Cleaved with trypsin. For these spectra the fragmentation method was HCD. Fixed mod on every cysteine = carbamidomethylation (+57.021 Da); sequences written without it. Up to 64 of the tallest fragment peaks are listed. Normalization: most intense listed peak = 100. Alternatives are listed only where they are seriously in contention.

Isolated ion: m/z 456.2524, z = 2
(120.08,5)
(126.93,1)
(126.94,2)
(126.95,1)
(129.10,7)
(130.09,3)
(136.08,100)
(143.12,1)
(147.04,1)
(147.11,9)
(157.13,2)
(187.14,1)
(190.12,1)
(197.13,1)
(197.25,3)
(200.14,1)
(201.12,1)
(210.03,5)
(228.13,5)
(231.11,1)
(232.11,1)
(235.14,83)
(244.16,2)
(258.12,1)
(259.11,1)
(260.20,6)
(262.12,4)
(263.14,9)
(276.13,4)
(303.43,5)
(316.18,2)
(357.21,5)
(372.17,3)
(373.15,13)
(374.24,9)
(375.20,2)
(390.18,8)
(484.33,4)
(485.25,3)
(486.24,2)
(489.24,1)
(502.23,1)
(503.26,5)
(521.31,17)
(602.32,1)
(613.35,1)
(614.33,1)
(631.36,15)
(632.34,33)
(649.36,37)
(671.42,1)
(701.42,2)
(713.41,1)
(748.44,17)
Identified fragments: y1 +K = 147.11; y2 +L = 260.20; y3 +N = 374.24; y4 +F = 521.31; y5 +Q = 649.36; y6 +V = 748.44; b2 +YV = 263.14; y1-H2O = 129.10; y1-NH3 = 130.09; y3-NH3 = 357.21; y5-NH3 = 632.34; a2 = 235.14; int(VQ-CO) = 200.14; int(VQ) = 228.13; int(FN) = 262.12; int(QF) = 276.13; int(VQF) = 375.20; int(QFN) = 390.18; int(VQFN) = 489.24; int(QFNL) = 503.26; immonium F = 120.08; immonium Y = 136.08
Best candidate: YVQFNLK
Assignment confidence: very strong
Modified residues: none
Monoisotopic mass: 910.4913 Da
Bond coverage: 6 of 6
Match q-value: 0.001
Measured neutral mass: 910.490 Da
Order not shown by the fragments: none